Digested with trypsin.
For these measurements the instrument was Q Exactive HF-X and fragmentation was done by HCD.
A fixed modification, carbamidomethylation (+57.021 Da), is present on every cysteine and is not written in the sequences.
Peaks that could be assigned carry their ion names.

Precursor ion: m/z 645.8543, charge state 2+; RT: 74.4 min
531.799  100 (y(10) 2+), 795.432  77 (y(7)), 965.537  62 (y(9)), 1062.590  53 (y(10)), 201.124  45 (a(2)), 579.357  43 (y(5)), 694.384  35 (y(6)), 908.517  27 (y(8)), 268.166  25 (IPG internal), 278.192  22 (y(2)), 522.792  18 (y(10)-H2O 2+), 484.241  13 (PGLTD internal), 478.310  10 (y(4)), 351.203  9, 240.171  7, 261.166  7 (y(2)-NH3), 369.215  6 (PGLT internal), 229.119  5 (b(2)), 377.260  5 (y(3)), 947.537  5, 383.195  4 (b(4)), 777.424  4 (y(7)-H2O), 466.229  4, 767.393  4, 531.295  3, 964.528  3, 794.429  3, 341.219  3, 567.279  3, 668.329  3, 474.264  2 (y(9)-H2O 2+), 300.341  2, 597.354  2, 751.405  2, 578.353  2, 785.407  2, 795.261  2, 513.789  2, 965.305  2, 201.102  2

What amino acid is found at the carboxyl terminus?
That is arginine (R).

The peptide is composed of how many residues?
Residues: 12.

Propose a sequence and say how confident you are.
1. DIPGLTDTTVPR[Label:13C(6)]: almost certain

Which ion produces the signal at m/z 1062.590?
The peak at m/z 1062.590 is the ion y(10), which here means the last 10 residues (PGLTDTTVPR), charge 1+.

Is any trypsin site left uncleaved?
Missed sites: 0.

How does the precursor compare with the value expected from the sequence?
Calculation gives m/z 645.8534, hence an error of +1.4 ppm.